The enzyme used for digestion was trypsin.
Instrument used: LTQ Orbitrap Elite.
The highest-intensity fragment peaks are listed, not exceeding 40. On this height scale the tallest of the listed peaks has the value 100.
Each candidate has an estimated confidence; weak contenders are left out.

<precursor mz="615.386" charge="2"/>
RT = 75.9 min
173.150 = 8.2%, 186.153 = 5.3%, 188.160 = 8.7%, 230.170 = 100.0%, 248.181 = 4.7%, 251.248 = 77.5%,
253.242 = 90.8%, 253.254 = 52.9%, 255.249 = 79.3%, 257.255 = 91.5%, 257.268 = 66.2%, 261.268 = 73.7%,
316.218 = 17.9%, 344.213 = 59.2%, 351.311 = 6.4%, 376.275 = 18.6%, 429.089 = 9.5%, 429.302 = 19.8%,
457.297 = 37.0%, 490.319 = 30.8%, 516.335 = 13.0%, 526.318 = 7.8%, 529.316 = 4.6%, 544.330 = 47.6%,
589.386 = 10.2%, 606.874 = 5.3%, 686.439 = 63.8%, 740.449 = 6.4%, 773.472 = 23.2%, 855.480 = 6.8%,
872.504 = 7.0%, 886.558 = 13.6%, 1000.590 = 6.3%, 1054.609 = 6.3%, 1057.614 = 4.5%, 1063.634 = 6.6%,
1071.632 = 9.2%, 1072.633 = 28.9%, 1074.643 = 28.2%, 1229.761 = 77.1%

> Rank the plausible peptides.
[+229.1629]-NLSPVNK[+229.1629], probability 0.99

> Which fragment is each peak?
230.170 is intact tag, 316.218 is a(1), 344.213 is b(1), 376.275 is y(1), 429.302 is a(2), 457.297 is b(2), 490.319 is y(2), 516.335 is a(3), 526.318 is b(3)-H2O, 544.330 is b(3), 589.386 is y(3), 606.874 is precursor-NH3++, 686.439 is y(4), 740.449 is b(5), 773.472 is y(5), 886.558 is y(6), 1229.761 is precursor

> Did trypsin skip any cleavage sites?
No missed cleavages.

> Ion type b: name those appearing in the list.
b1, b2, b3 and b5.

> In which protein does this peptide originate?
Cytochrome c oxidase subunit 7B, mitochondrial (A0A3Q2CFT4), residues 61 to 67.